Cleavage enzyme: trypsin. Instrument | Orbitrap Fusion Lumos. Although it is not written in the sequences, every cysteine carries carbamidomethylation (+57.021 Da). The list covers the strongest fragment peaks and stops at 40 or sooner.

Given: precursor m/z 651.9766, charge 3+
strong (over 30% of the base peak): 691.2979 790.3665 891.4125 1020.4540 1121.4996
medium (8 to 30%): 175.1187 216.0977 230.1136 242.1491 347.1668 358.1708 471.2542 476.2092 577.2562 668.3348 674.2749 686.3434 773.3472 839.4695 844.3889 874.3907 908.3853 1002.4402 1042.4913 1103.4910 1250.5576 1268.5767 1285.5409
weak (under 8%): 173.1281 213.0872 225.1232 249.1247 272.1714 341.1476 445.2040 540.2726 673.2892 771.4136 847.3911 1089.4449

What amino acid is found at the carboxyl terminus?
R, arginine.

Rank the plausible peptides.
{"IQSAASQFTETVNTEGDR": "secure"}

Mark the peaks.
691.30 [y6]; 891.41 [y8]; 1020.45 [y9]; 790.37 [y7]; 1121.50 [y10]; 577.26 [y5]; 674.27 [y6-NH3]; 1250.56 [y11-H2O]; 175.12 [y1]; 1268.58 [y11]; 347.17 [y3]; 242.15 [b2]; 1002.44 [y9-H2O]; 1103.49 [y10-H2O]; 476.21 [y4]; 686.34 [b7]; 216.10 [int. QS]; 874.39 [y8-NH3]; 668.33 [b7-H2O]; 471.25 [b5]; 230.11 [int. SAA]; 773.35 [y7-NH3]; 358.17 [int. QSAA]; 673.29 [y6-H2O]; 225.12 [b2-NH3]; 249.12 [int. FT]; 540.27 [b6-H2O]

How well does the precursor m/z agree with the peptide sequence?
theoretical_mz=651.9765; error=+0.2 ppm.

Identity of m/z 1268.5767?
At m/z 1268.5767: y11, corresponding to the last 11 residues (FTETVNTEGDR), charge 1+.

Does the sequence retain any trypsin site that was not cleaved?
Zero missed sites.